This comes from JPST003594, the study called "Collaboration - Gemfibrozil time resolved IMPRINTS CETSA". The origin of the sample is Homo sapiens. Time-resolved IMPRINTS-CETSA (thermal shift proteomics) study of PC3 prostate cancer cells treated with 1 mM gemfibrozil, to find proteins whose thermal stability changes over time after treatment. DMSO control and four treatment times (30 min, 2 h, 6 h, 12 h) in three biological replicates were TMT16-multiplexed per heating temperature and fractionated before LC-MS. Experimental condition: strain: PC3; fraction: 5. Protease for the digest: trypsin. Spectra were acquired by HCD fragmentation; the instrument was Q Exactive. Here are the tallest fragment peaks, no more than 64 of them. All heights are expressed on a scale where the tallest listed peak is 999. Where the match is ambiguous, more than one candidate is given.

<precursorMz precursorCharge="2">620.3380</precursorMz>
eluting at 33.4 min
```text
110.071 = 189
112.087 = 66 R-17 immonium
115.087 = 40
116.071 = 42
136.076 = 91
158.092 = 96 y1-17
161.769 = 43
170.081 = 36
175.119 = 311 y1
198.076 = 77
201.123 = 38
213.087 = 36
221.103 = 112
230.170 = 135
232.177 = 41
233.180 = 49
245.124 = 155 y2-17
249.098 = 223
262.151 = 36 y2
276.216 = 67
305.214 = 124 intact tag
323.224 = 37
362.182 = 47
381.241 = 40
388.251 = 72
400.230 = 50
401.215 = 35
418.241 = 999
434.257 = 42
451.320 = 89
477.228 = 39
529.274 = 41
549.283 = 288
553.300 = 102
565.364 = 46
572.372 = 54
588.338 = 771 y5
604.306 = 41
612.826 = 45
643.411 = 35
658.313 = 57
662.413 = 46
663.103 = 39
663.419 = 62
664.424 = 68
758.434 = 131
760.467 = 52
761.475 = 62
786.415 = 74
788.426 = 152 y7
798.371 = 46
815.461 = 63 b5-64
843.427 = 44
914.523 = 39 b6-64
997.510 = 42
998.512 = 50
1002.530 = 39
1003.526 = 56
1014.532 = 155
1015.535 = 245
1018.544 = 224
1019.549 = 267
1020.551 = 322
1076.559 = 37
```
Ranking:
1) [+304.2071]-M[+15.9949]AEVQVSR (95%)
Modified residues: a TMTpro tag on the N-terminus and oxidation on M1; Elemental formula: C45[13C]7H91N13[15N]2O17S; Monoisotopic mass: 1238.6614 Da; Matched intensity: 25%; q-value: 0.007; From protein: Teneurin-3 (TENM3, Q9P273); Neutral mass: 1238.661 Da